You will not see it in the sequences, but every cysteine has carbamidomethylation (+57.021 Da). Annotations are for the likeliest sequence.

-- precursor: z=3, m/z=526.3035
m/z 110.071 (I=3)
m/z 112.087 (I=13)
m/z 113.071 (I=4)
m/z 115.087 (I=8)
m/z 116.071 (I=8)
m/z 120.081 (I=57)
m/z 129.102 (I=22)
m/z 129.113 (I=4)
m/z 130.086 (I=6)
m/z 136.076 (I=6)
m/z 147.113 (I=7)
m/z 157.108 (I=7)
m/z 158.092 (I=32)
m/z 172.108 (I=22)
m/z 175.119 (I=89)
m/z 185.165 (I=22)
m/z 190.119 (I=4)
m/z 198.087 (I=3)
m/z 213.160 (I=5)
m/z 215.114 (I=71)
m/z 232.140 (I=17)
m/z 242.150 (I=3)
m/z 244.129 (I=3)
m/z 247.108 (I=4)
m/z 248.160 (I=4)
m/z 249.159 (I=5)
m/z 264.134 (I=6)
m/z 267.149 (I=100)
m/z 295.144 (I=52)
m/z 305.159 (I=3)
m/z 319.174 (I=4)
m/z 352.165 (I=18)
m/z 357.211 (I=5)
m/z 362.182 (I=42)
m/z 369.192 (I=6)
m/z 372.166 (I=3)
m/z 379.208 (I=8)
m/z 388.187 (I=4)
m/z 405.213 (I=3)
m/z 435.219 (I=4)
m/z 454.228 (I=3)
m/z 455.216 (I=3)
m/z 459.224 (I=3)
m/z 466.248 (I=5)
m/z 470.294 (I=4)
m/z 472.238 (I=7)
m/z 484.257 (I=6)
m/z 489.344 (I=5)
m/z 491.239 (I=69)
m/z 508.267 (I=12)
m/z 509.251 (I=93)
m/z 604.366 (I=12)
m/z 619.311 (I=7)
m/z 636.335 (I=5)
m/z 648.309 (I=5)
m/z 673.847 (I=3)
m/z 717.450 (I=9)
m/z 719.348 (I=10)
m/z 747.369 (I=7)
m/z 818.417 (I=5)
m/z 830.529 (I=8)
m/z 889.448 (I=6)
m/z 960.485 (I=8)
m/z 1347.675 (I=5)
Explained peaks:
116.071,y2-NH3++
120.081,imm F
129.102,y1-H2O
130.086,y1-NH3
147.113,y1
248.160,y2
357.211,b3
454.228,b4-H2O
455.216,b4-NH3
472.238,b4
489.344,y4
604.366,y5
619.311,b5
717.450,y6
747.369,b6
830.529,y7
Top candidate: KVEDFQLLDKITK
Reliability: fairly high
Modified residues: none | Monoisotopic mass: 1575.8872 Da | Share of listed intensity explained: 17% | Bonds covered: 9 of 12 | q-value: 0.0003 | Protein match: Apoptosis-inducing factor 1, mitochondrial (NEMVEDRAFT_v1g79630, A7RFR9) | Species: Nematostella vectensis | Measured neutral mass: 1575.889 Da | Stretches of unproven order: K1-E3, K10-I11

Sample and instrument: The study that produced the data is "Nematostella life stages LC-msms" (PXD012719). The sample is from Nematostella vectensis. Enzymatic digestion was performed using trypsin. Acquisition was done on Q Exactive. Charge deconvolution was applied to those fragments whose charge was readable.